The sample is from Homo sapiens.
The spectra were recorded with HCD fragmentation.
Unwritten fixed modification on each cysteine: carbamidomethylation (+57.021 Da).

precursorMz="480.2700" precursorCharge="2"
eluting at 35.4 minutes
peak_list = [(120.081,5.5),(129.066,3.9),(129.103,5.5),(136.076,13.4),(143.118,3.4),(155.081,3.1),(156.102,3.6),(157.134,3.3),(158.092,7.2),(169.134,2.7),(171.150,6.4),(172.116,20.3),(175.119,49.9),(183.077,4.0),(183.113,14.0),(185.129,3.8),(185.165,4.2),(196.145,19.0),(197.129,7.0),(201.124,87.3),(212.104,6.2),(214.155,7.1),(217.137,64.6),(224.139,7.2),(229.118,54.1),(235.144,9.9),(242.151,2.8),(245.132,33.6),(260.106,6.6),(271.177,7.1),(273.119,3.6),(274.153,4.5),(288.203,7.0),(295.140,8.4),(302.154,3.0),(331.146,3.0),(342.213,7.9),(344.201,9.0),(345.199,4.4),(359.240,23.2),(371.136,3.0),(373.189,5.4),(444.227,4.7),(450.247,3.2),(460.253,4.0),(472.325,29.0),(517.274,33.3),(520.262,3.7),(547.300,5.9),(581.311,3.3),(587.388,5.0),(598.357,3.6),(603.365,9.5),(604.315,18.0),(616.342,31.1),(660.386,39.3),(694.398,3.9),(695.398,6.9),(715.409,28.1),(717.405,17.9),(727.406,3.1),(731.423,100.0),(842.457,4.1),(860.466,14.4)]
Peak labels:
m/z 129.07: AG internal
m/z 157.13: IA-CO internal
m/z 158.09: y1-NH3
m/z 175.12: y1
m/z 185.13: IA internal
m/z 201.12: a2
m/z 217.14: MI-CO internal
m/z 229.12: b2
m/z 245.13: MI internal
m/z 260.11: AGM internal
m/z 271.18: y2-NH3
m/z 288.20: y2
m/z 302.15: GMI internal
m/z 342.21: y3-NH3
m/z 359.24: y3
m/z 373.19: AGMI internal
m/z 472.33: y4
m/z 603.37: y5
m/z 660.39: y6
m/z 731.42: y7
m/z 842.46: y8-H2O
m/z 860.47: y8
Peptide call: VEAGMIALR 99%
Modifications: none
Formula: C41H74N12O12S
Monoisotopic mass: 958.5270 Da
Precursor error: -1.6 ppm
Protein match: 26S proteasome regulatory subunit 6A (PSMC3, P17980)
Location: 401-409
Protein's organism: Homo sapiens
Measured neutral mass: 958.525 Da
Order not fixed by the main ion series: none